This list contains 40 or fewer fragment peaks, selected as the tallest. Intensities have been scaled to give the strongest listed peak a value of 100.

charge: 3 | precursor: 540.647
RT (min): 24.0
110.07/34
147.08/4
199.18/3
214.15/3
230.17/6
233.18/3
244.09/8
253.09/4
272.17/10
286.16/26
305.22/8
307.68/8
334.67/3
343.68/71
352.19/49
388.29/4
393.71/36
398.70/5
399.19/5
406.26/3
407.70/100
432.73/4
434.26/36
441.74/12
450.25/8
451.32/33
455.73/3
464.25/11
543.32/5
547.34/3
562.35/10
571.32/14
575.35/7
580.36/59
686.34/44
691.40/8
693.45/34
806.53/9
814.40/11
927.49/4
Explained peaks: {"y1": 451.32, "y2": 580.36, "y3": 693.45, "y4": 806.53, "b1": 434.26, "b2": 571.32, "b2++": 286.16, "b3": 686.34, "b3++": 343.68, "b4": 814.40, "b4++": 407.70, "b5": 927.49, "b5++": 464.25, "y2-H2O": 562.35, "b3-H2O++": 334.67, "b4-H2O++": 398.70, "b4-NH3++": 399.19, "b5-NH3++": 455.73, "a1": 406.26, "a2": 543.32, "int. DQ": 244.09, "int. HD": 253.09, "imm H": 110.07, "tag ion": 305.22}
Plausible peptides:
1) [TMTpro]-EHDQLIEK[TMTpro]	near certain
Modifications: a TMTpro tag on the N-terminus and a TMTpro tag on K8 | Share of listed intensity explained: 76% | Backbone bonds with an ion: 7 of 7

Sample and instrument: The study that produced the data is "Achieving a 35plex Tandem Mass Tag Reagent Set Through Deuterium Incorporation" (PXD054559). Taxon: Homo sapiens. Recorded for this sample: material: cells. The protein sample was treated with trypsin for digestion. The peptide ions were fragmented by HCD.